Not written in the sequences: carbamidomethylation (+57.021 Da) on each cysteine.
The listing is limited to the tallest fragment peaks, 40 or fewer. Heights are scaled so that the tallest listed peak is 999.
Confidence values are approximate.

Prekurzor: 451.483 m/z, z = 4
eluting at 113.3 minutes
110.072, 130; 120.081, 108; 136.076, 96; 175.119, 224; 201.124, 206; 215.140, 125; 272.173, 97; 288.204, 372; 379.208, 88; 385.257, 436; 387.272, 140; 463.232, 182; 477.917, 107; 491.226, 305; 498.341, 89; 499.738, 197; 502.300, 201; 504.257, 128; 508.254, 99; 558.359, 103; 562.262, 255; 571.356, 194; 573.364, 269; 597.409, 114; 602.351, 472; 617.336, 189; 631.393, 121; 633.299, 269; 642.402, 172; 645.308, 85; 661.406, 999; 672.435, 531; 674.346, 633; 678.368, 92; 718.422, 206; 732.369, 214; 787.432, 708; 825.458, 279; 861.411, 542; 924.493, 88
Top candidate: EELHAAVEHLGDDVLR
Match confidence: 0.99
Molecular formula: C77H123N23O27
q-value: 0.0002
Organism: Toxoplasma gondii
Residues the ladder does not order: E1-L3, H4-E8, G11-D12
Annotation:
110.072 Imm-H
175.119 y1
288.204 y2
379.208 internal HAAV
387.272 y3
477.917 y13 3+
491.226 b4-H2O
499.738 b9-H2O 2+
502.300 y4
562.262 b5-H2O
633.299 b6-H2O
674.346 y6
732.369 b7-H2O
787.432 y7
861.411 b8-H2O
924.493 y8

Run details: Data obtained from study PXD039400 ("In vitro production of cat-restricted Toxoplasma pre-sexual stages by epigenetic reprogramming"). Organisms in this study: Homo sapiens and Toxoplasma gondii RH. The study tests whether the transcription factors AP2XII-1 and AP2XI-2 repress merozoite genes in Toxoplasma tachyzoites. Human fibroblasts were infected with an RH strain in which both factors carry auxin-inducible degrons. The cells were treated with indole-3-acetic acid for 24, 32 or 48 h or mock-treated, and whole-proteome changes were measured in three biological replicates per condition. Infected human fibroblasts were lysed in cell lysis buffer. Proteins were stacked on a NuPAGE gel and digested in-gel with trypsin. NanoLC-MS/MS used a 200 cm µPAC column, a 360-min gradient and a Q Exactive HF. Experimental condition: strain: RH AP2XII-1 mAID / AP2XI-2 mAID; material: infected human foreskin fibroblast cells; genotype: AP2XII-1 and AP2XI-2 conditional double knockdown (auxin-inducible degron); treatment: indole-3-acetic acid (AP2 depletion); time: 48 h; medium: DMEM with 10% fetal bovine serum. The proteins had been digested by trypsin. The spectra were recorded on Q Exactive HF.